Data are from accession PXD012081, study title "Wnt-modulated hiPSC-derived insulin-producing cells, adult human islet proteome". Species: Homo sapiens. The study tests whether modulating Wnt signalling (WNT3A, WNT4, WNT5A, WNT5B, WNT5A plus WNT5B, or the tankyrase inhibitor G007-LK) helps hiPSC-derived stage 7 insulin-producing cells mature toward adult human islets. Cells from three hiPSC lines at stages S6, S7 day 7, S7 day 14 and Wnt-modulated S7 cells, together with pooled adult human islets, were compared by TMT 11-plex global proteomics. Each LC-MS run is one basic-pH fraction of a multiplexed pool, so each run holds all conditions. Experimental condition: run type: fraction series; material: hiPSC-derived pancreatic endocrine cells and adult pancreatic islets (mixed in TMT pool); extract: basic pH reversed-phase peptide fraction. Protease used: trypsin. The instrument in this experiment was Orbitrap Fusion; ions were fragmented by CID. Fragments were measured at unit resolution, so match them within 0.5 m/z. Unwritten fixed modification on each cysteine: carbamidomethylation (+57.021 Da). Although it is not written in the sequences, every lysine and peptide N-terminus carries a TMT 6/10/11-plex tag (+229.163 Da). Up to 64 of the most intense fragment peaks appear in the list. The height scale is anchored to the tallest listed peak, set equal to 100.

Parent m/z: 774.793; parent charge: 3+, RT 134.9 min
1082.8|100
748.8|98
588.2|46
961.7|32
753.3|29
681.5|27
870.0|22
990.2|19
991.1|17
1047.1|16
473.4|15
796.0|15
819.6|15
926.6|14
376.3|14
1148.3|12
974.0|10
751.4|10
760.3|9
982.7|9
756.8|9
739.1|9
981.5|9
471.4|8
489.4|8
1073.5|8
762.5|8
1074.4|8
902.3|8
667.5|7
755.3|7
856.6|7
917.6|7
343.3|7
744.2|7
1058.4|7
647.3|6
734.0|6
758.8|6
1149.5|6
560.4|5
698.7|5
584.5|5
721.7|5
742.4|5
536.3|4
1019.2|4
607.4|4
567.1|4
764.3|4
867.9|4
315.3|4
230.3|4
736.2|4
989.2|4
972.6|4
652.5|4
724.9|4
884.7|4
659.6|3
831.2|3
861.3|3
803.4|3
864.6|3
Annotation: y1 +K 376.3, y2 +L 489.4, y4 +YV 751.4, y5 +I 864.6, y6 +P 961.7, y8 2+ +GR 588.2, y9 2+ +E 652.5, y10 2+ +Y 734.0, y13 2+ +GNT 870.0, y14 2+ +I 926.6, b1 +I 343.3, b2 +Q 471.4, b3 +I 584.5, b6 +GNT 856.6, b10 2+ 681.5, b15 2+ 974.0, a1 315.3
Peptide candidates: {"IQIGNTYEGRPIYVLK": 0.99}
Modified residues: only the fixed ones
Calculated monoisotopic mass: 2321.3513 Da
Matched intensity: 29%
Bonds covered: 11 of 15
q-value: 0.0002
Protein's organism: Homo sapiens
Stretches of unproven order: G4-T6, G9-R10, Y13-V14